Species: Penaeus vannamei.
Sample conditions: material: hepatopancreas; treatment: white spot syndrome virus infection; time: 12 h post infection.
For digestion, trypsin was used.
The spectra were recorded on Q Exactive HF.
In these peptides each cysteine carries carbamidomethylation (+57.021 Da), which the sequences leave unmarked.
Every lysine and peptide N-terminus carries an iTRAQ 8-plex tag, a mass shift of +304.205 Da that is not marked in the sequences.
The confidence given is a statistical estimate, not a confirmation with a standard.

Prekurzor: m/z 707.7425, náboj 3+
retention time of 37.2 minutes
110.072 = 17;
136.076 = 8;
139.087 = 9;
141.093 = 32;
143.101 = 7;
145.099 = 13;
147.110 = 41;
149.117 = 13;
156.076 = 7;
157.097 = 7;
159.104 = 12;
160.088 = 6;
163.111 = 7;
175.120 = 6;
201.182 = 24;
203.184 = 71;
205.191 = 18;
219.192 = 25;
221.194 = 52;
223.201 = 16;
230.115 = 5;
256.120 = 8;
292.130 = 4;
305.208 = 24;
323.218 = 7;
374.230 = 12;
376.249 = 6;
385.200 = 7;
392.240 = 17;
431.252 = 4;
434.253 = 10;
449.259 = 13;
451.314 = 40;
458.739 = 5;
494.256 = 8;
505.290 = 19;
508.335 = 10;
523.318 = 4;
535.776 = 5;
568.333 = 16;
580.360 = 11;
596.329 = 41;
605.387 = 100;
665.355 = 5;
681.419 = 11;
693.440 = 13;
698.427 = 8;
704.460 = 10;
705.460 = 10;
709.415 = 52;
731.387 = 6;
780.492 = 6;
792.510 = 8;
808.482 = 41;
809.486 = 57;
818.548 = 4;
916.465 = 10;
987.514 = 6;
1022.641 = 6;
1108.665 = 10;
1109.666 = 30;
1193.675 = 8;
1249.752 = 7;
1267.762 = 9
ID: EAPEGQATQIVLEK (0.90)
Mods: only the fixed ones; Elemental formula: C79[13C]14H157N23[15N]2O30; Bonds covered: 9 of 13; Specificity: one end was not made by the enzyme; Order taken from the database: P3-E4, G5-Q6, T8-I10
Matched peaks:
110.072 = 17 ?;
136.076 = 8 ?;
139.087 = 9 ?;
141.093 = 32 ?;
143.101 = 7 ?;
145.099 = 13 ?;
147.110 = 41 ?;
149.117 = 13 ?;
156.076 = 7 ?;
157.097 = 7 ?;
159.104 = 12 ?;
160.088 = 6 ?;
163.111 = 7 ?;
175.120 = 6 ?;
201.182 = 24 ?;
203.184 = 71 ?;
205.191 = 18 ?;
219.192 = 25 ?;
221.194 = 52 ?;
223.201 = 16 ?;
230.115 = 5 ?;
256.120 = 8 ?;
292.130 = 4 ?;
305.208 = 24 ?;
323.218 = 7 ?;
374.230 = 12 ?;
376.249 = 6 ?;
385.200 = 7 ?;
392.240 = 17 ?;
431.252 = 4 ?;
434.253 = 10 b1;
449.259 = 13 ?;
451.314 = 40 y1;
458.739 = 5 ?;
494.256 = 8 ?;
505.290 = 19 b2;
508.335 = 10 ?;
523.318 = 4 ?;
535.776 = 5 ?;
568.333 = 16 ?;
580.360 = 11 y2;
596.329 = 41 ?;
605.387 = 100 ?;
665.355 = 5 ?;
681.419 = 11 ?;
693.440 = 13 y3;
698.427 = 8 ?;
704.460 = 10 ?;
705.460 = 10 ?;
709.415 = 52 ?;
731.387 = 6 b4;
780.492 = 6 ?;
792.510 = 8 y4;
808.482 = 41 ?;
809.486 = 57 ?;
818.548 = 4 ?;
916.465 = 10 b6;
987.514 = 6 b7;
1022.641 = 6 ?;
1108.665 = 10 ?;
1109.666 = 30 ?;
1193.675 = 8 ?;
1249.752 = 7 ?;
1267.762 = 9 ?